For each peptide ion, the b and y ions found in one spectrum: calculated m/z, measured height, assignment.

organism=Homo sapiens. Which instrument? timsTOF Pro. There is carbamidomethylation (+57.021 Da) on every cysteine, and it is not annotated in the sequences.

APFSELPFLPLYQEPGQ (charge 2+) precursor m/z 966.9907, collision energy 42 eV
301.151:80% y3
430.193:77% y4
532.240:64% b5
558.252:94% y5
645.324:68% b6
721.315:95% y6
742.377:97% b7
889.445:24% b8
931.452:100% y8
1002.529:83% b9
1288.657:42% y11
1632.831:46% b14

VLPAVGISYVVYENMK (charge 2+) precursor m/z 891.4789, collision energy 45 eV
213.160:17% b2
278.153:30% y2
310.213:26% b3
381.250:24% b4
392.196:21% y3
480.318:26% b5
521.239:27% y4
537.340:68% b6
650.424:33% b7
684.302:100% y5
737.456:28% b8
783.371:76% y6
882.439:44% y7
900.519:20% b9
999.587:34% b10
1045.502:38% y8
1132.534:57% y9
1245.618:14% y10
1302.640:42% y11
1401.708:35% y12
1472.745:4% y13
1569.798:18% y14

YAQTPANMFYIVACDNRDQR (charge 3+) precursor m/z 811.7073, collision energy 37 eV
303.178:42% y2
363.166:77% b3
418.204:38% y3
464.214:36% b4
623.802:58% y10++
688.349:54% y5
705.333:43% y11++
778.867:10% y12++
803.375:32% y6
877.387:36% b8
985.454:100% y16++
1034.443:15% y8
1035.978:60% y17++
1100.007:62% y18++
1135.526:45% y19++

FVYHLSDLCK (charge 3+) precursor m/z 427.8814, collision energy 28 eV
247.144:29% b2
274.137:28% b4++
307.143:59% y2
420.228:69% y3
436.718:36% y7++
518.250:38% y8++
535.254:8% y4
547.266:26% b4
622.286:50% y5
735.371:100% y6
747.382:42% b6
862.409:26% b7
872.429:36% y7
1035.493:31% y8

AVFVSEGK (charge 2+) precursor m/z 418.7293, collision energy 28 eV
318.181:38% b3
333.177:39% y3
417.250:37% b4
420.209:61% y4
519.277:45% y5
666.346:100% y6
765.414:21% y7